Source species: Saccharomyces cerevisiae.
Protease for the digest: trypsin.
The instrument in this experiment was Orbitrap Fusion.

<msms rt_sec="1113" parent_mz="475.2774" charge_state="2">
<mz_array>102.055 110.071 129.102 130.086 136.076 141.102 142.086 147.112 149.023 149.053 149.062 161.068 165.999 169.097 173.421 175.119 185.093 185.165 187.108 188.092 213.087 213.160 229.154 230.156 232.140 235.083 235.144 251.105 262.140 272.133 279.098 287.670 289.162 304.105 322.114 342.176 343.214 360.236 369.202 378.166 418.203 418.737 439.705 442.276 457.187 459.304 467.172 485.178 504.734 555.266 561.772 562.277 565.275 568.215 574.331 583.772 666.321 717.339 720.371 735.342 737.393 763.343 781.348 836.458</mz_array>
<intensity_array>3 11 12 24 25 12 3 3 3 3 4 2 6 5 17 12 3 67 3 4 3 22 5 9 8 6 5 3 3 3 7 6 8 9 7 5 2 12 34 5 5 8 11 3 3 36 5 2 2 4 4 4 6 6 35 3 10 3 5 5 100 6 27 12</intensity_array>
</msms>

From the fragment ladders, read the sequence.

Converting the precursor at m/z 475.2774 (2+) to neutral mass gives 948.540 Da.

With water plus a proton (19.018) as the starting point, the y ladder from the C-terminus reads:
y1 175.119: +156.101 = R
y2 232.140: +57.021 = G
y3 360.236: +128.096 = K
y4 459.304: +99.068 = V
y5 574.331: +115.027 = D
y6 737.393: +163.062 = Y
y7 836.458: +99.065 = V
Interval from the last y ion to the full peptide (MH+): 113.09 = L/I

It matches LVYDVKGR, which is 948.539 Da by calculation. Note that the steps do not separate L from I.

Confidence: 0.99
Peaks accounted for: {"136.076": "immonium Y", "175.119": "y1", "185.165": "a2", "213.160": "b2", "230.156": "y4++", "232.140": "y2", "251.105": "int(YD-CO)", "279.098": "int(YD)", "287.670": "y5++", "360.236": "y3", "369.202": "y6++", "378.166": "int(VYD)", "418.737": "y7++", "442.276": "y4-NH3", "459.304": "y4", "574.331": "y5", "720.371": "y6-NH3", "737.393": "y6", "836.458": "y7"}